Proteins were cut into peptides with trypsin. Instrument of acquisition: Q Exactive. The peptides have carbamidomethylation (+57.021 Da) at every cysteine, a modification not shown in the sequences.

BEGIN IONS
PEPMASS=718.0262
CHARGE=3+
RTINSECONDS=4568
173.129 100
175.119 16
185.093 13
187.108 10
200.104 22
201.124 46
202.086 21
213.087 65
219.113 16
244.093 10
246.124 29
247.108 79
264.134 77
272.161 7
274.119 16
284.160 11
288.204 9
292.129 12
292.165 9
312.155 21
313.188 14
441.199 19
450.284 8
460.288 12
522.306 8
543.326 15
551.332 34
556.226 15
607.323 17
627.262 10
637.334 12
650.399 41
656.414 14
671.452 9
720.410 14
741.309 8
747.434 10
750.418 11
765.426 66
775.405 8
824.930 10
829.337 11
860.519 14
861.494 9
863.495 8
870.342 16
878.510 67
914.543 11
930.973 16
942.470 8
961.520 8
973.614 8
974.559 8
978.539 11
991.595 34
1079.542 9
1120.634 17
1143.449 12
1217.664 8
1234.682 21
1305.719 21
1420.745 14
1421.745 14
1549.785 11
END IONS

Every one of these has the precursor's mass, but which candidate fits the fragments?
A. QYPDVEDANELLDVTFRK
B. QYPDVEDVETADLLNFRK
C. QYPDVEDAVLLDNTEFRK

Selected: A, QYPDVEDANELLDVTFRK.

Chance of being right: 99%
Identified fragments:
internal VT-CO 173.13
a2 264.13
y7 878.51
y6 765.43
internal PD 213.09
internal VT 201.12
y5 650.40
y4 551.33
y8 991.60
y11 1305.72
internal PDV 312.16
y10 1234.68
internal PDVE 441.20
y9 1120.63
y16++ 930.97
b2-H2O 274.12
internal PDVED 556.23
y12 isotope 1421.75
y12 1420.75
internal PD-CO 185.09
b2 292.13
b10-H2O 1143.45
b7-H2O 829.34
y13 1549.79
y14++ 824.93
internal NE 244.09
internal PDVEDA 627.26
y3 450.28
y8-NH3 974.56
y13++ 775.41
y10-NH3 1217.66